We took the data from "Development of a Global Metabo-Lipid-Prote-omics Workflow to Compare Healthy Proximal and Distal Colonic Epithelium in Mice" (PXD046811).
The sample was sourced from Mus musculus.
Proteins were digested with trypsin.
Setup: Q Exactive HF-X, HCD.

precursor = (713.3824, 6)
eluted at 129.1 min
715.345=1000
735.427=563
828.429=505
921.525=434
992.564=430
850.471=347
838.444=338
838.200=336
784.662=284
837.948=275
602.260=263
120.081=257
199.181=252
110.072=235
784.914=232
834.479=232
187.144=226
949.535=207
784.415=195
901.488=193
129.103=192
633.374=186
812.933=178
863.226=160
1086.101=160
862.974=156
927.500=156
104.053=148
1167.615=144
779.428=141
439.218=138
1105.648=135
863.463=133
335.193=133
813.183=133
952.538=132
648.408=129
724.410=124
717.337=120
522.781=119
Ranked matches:
1. LLSHC(triox)LLVTLASHHPADFTPAVHASLDKFLASVSTVLTSK (0.20)
2. LLSHC(triox)LLVTLASHHPADFTPAVHASLDKFIASVSTVLTSK (0.20)
Measured neutral mass: 4274.251 Da
Fragment annotation under the best match:
715.345=1000 (b_6)
735.427=563 (y_7)
828.429=505 (b_7)
921.525=434 (y_9)
992.564=430 (y_10)
850.471=347 (?)
838.444=338 (?)
838.200=336 (?)
784.662=284 (?)
837.948=275 (?)
602.260=263 (b_5)
120.081=257 (immonium F)
199.181=252 (a_2)
110.072=235 (immonium H)
784.914=232 (?)
834.479=232 (?)
187.144=226 (?)
949.535=207 (?)
784.415=195 (?)
901.488=193 (y_26³⁺)
129.103=192 (y_1-H2O)
633.374=186 (?)
812.933=178 (?)
863.226=160 (?)
1086.101=160 (y_21²⁺)
862.974=156 (?)
927.500=156 (b_8)
104.053=148 (?)
1167.615=144 (?)
779.428=141 (?)
439.218=138 (?)
1105.648=135 (y_11)
863.463=133 (?)
335.193=133 (y_3)
813.183=133 (?)
952.538=132 (y_18²⁺)
648.408=129 (?)
724.410=124 (y_21³⁺)
717.337=120 (?)
522.781=119 (?)